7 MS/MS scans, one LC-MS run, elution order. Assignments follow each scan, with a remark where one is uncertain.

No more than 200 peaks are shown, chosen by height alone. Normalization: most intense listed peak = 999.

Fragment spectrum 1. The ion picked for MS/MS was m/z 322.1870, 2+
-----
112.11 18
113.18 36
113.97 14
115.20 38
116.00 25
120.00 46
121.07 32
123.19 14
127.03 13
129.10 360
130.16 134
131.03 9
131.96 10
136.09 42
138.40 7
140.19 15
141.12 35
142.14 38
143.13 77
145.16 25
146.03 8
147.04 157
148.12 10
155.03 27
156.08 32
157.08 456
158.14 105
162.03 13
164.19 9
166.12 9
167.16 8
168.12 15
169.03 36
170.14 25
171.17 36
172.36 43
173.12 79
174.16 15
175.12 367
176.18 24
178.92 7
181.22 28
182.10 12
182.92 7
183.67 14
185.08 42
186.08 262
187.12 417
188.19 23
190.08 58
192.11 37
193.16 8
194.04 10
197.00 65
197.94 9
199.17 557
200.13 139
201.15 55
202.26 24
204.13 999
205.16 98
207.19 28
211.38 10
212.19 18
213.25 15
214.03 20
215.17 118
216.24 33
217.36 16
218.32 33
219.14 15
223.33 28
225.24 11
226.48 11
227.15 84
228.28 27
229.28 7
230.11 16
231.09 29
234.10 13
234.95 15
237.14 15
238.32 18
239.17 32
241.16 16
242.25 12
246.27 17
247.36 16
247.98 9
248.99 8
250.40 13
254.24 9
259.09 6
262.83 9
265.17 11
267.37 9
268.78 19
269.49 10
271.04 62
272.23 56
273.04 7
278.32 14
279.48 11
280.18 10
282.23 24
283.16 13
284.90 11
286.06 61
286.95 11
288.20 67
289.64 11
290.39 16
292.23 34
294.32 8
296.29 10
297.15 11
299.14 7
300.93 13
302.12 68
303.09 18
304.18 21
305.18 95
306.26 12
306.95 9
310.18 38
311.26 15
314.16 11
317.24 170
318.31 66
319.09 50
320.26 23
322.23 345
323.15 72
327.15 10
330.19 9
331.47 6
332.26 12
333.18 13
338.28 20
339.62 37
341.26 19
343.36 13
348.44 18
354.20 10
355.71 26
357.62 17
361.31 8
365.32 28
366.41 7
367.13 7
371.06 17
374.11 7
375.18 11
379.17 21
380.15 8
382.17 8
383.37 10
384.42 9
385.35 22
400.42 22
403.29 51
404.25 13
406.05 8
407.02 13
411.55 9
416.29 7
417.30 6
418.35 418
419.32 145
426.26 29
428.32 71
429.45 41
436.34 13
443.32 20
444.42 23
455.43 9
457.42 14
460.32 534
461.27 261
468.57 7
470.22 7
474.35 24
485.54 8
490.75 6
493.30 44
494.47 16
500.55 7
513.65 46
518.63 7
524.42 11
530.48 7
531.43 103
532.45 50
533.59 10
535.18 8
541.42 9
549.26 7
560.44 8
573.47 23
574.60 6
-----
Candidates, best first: unidentified
Precursor neutral mass: 642.359 Da

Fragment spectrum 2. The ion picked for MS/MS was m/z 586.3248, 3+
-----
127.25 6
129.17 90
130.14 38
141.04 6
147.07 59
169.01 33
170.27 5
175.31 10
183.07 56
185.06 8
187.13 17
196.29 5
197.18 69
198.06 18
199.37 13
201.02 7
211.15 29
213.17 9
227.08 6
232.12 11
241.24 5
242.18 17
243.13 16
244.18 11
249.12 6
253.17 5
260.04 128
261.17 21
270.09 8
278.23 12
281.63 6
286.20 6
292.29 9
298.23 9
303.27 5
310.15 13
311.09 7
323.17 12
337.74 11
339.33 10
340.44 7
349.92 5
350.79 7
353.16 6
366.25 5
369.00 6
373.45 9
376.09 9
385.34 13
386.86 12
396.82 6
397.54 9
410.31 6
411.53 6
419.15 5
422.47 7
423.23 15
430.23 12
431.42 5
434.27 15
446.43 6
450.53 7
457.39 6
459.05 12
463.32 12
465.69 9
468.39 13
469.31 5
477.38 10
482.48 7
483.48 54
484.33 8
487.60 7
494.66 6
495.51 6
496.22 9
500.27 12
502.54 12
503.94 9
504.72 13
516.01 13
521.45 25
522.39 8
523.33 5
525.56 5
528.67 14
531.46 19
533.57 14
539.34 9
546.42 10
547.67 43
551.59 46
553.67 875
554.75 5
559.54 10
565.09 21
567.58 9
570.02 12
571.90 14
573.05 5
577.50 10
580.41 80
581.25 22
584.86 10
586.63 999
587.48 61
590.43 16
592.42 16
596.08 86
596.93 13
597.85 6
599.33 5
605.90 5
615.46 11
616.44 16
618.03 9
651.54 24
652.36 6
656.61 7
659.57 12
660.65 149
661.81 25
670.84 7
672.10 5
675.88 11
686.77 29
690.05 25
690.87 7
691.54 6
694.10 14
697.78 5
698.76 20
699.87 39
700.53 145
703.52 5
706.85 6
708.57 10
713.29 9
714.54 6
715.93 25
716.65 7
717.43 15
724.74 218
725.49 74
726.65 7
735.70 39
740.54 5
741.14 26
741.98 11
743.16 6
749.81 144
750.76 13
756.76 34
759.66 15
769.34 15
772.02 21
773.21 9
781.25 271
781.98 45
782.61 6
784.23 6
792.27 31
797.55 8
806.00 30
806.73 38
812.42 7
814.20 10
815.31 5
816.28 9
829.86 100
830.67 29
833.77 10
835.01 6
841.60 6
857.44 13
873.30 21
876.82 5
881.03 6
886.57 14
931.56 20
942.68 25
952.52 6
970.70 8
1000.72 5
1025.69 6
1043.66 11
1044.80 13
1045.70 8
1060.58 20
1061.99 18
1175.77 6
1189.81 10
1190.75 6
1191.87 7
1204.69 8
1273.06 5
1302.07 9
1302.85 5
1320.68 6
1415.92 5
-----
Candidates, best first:
1. VPLKEFTGPGREGELK (prob. 90%)
Formula: C79H129N21O24; Precursor mass error: +0.4 ppm; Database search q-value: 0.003; Protein's organism: Methylorubrum extorquens; Precursor neutral mass: 1755.953 Da; Residues whose order the peaks leave open: F6-E14
Fragment matches:
ion	m/z
y15^3+	553.67
y14^2+	781.25
y13^2+	724.74
y12^2+	660.65
b14^2+	749.81
y2	260.04
y15^2+	829.86
y1-18	129.17
y11^2+	596.08
prec-18^3+	580.41
b2	197.18
y1	147.07
a2	169.01
b15^2+	806.00
y14-18^2+	772.02

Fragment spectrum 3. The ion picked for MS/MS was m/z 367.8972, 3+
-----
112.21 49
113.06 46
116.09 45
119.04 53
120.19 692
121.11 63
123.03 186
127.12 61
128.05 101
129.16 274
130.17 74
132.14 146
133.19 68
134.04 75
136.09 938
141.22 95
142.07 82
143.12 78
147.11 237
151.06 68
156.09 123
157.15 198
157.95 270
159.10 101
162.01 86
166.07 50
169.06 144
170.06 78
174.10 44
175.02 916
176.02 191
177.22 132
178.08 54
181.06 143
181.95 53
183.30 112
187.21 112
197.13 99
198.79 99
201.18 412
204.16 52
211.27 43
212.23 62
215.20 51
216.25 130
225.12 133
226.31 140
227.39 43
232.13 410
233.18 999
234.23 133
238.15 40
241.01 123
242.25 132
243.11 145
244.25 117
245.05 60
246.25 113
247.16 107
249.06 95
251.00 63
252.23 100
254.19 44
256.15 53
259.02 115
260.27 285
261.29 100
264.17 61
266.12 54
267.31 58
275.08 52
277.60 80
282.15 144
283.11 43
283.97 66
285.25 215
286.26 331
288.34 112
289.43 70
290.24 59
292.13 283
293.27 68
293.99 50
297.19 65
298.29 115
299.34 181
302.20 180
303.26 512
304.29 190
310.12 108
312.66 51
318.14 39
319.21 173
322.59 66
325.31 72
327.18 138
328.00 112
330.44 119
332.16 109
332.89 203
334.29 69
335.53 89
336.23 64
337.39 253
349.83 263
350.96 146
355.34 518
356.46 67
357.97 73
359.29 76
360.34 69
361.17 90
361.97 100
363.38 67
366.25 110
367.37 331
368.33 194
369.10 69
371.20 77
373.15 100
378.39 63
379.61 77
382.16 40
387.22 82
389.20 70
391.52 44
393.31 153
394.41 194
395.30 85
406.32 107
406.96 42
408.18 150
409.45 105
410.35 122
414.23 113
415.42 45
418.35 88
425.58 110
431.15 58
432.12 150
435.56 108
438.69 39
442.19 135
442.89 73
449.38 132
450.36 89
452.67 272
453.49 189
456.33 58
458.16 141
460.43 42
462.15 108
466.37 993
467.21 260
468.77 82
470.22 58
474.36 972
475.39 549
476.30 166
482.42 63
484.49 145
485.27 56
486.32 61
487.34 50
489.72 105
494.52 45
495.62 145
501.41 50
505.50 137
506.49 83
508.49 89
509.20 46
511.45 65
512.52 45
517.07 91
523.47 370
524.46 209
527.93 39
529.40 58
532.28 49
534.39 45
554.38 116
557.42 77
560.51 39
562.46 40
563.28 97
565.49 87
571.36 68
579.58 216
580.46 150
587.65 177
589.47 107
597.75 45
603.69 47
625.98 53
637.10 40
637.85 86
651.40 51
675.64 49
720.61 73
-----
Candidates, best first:
1. KLLPALYQR (prob. 70%)
Precursor neutral mass: 1100.670 Da
Fragment matches:
ion	m/z
y3	466.37
immonium Y	136.09
y1	175.02
b3	355.34
y2	303.26
b5	523.47
y2-17	286.26
y3 isotope	467.21
b3-18	337.39
b2	242.25
b3 isotope	356.46

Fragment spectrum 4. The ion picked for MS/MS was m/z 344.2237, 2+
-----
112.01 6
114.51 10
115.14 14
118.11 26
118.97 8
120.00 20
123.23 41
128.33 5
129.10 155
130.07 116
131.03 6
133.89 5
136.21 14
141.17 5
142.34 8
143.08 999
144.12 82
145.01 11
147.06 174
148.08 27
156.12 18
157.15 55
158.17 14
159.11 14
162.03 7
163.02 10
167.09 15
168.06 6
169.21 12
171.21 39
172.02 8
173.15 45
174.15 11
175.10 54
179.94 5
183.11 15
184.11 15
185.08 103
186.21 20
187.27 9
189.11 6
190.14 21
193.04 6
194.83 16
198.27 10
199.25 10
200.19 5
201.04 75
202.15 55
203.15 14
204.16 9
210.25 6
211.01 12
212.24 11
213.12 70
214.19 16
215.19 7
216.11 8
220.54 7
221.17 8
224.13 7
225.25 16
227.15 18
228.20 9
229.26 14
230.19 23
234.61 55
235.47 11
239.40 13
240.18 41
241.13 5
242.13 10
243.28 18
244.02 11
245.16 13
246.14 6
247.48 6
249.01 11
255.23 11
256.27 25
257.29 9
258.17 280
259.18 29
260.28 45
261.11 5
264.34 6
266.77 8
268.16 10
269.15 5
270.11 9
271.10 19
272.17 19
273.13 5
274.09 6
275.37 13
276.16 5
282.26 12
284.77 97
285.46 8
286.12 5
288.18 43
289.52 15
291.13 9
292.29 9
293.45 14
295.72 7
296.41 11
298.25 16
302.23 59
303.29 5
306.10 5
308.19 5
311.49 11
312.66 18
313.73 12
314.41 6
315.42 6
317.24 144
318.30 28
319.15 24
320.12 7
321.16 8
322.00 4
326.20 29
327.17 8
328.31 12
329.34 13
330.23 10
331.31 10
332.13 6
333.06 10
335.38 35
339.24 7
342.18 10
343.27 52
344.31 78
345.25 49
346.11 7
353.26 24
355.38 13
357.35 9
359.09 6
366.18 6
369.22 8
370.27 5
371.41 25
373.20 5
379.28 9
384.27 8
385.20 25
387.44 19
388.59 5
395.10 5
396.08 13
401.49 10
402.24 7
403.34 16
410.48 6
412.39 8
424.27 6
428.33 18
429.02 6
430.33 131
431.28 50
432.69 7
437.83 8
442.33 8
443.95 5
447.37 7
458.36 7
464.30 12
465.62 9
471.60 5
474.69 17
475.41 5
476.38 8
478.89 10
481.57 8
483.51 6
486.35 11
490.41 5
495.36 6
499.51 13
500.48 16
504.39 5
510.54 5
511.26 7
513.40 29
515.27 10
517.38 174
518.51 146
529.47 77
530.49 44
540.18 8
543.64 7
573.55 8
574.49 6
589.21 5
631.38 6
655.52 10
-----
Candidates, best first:
1. SIGLGLK (prob. 55%)
Precursor neutral mass: 686.433 Da
Fragment matches:
ion	m/z
b3	258.17
y1	147.06
y1-18	129.10
y3	317.24
y4	430.33
b2	201.04
y4 isotope	431.28
a2	173.15
y2	260.28
b3-18	240.18
a6	513.40
b4-18	353.26
a3	230.19

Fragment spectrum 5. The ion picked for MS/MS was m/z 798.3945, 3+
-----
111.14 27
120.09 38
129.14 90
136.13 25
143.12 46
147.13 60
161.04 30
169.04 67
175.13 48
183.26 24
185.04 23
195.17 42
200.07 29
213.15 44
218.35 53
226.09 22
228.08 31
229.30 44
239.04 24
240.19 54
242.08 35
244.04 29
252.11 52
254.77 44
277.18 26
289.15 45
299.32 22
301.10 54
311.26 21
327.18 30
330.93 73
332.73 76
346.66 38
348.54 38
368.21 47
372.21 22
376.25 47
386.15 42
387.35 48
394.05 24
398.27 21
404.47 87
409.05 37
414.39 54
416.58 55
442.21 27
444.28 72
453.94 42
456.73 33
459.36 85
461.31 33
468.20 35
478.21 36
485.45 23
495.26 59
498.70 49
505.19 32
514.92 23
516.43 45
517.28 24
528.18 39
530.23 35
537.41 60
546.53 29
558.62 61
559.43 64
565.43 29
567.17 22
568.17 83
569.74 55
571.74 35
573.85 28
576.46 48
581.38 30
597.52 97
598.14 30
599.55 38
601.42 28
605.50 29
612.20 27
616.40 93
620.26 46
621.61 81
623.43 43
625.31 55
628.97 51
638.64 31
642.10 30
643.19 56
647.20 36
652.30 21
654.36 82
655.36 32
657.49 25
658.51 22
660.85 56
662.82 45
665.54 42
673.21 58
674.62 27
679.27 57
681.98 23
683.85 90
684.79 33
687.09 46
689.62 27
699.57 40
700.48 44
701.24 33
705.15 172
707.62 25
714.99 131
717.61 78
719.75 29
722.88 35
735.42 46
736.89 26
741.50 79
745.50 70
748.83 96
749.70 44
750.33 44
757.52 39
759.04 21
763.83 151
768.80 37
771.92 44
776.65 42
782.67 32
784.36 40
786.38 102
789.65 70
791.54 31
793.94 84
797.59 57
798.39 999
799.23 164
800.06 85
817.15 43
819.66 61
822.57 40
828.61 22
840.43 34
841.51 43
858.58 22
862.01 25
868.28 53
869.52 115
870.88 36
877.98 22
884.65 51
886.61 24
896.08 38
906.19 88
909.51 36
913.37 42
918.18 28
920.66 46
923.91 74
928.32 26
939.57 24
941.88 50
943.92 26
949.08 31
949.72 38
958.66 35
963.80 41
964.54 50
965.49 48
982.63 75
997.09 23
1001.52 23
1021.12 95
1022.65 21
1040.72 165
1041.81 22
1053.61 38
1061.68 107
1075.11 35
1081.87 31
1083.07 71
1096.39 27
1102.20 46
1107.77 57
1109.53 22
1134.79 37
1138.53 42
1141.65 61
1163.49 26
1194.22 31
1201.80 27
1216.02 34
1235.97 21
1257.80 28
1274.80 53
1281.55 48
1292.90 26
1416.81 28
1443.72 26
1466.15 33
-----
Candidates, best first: no peptide assigned
Precursor neutral mass: 2392.162 Da

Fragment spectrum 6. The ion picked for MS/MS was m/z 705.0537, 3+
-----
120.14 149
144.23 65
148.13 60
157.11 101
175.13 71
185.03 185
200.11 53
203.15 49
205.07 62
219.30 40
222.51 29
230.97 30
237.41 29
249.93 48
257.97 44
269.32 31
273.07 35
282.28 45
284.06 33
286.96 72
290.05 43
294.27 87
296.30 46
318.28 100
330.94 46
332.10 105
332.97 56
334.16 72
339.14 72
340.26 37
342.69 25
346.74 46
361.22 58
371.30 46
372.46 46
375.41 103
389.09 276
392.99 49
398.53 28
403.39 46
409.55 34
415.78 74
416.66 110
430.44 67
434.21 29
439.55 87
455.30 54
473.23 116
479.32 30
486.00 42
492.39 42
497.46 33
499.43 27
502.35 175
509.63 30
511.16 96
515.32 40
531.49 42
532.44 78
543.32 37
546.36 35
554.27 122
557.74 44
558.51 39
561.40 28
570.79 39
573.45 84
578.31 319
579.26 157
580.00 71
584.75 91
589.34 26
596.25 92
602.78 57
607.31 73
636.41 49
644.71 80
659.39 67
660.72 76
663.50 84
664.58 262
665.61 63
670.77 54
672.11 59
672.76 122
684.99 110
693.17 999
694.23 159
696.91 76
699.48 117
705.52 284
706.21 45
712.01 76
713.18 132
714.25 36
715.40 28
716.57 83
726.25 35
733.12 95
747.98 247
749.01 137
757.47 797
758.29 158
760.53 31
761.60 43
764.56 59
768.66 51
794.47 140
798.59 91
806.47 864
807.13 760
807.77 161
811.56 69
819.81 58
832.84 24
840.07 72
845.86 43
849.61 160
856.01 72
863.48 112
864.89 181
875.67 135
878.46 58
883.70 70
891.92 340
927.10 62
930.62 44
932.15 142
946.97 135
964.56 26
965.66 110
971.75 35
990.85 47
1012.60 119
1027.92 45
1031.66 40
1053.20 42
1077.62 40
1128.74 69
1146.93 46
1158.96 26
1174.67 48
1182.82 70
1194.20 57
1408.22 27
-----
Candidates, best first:
1. ALFGIVQGGDVPELRVESAR (prob. 90%)
Formula: C93H153N27O29; Precursor mass error: +3.1 ppm; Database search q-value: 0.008; Protein's organism: Methylorubrum extorquens; Precursor neutral mass: 2112.139 Da; Residues whose order the peaks leave open: A1-L2, V6-Q7, G9-D10, V11-A19
Fragment matches:
ion	m/z
y13^2+	693.17
y15^2+	806.47
y17^2+	891.92
y10^2+	578.31
b4	389.09
y12^2+	664.58
y14-18^2+	747.98
b2	185.03
b5	502.35
immonium F	120.14
y19-18^2+	1012.60
b3	332.10
a2 or y1-18	157.11
y1	175.13

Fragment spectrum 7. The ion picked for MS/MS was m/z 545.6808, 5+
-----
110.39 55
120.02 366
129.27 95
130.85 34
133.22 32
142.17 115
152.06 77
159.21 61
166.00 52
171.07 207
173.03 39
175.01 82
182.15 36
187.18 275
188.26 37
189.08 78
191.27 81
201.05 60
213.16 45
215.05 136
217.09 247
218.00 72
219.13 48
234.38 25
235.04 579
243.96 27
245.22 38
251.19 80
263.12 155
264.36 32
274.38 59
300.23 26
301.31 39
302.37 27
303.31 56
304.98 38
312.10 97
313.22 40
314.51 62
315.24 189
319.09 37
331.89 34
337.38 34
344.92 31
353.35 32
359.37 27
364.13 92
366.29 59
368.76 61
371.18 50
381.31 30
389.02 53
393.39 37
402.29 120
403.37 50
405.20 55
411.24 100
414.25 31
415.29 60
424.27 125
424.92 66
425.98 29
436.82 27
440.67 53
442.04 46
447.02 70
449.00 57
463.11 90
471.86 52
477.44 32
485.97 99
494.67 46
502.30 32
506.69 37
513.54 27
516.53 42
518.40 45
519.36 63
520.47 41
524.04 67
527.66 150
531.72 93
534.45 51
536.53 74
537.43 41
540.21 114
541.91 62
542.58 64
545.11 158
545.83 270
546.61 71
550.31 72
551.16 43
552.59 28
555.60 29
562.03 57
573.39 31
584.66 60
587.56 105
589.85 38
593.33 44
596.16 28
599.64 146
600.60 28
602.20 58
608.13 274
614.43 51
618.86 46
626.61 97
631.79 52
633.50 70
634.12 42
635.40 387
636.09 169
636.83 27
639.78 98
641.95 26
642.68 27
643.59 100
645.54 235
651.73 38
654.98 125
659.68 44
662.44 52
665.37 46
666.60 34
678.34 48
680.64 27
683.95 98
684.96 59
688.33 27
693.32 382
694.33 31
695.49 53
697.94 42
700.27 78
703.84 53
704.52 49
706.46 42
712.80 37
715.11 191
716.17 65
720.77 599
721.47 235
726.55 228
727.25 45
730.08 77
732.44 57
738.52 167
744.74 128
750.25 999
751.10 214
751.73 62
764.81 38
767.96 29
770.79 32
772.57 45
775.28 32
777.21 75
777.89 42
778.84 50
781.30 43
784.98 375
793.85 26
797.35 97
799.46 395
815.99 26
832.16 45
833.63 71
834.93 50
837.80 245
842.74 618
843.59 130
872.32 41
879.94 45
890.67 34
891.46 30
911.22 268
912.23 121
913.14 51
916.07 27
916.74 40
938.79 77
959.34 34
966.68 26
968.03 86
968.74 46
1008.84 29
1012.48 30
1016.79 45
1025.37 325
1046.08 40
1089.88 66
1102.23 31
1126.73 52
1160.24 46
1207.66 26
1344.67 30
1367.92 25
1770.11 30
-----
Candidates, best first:
1. ITDFAQDLHDALDGLERWPEKVR (prob. 99%)
Formula: C121H186N34O38; Precursor mass error: +0.3 ppm; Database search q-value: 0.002; Protein's organism: Methylorubrum extorquens; Precursor neutral mass: 2723.368 Da; Residues whose order the peaks leave open: I1-T2, A5-Q6, A11-L12, G14-E16, R17-E20, K21-V22
Fragment matches:
ion	m/z
y19^3+	750.25
y14^2+	842.74
y20^3+	799.46
y10^2+	635.40
y11^2+	693.32
y13^2+	784.98
immonium F	120.02
y17^2+	1025.37
a2	187.18
y15^2+	911.22
y21^3+	837.80
y16^3+	645.54
b2	215.05
y3	402.29
y7^2+	485.97
y17^3+ or y11-18^2+	683.95
y6-17	797.35
b3-18	312.10
y1	175.01
immonium W	159.21

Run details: This sample is of Methylorubrum extorquens PA1 origin. The sample: strain: PA1; material: bacterial cells. Proteins were cut into peptides with trypsin. Acquisition details: instrument Orbitrap Fusion, fragmentation HCD. Fragment masses are of low resolution, good to about 0.5 m/z.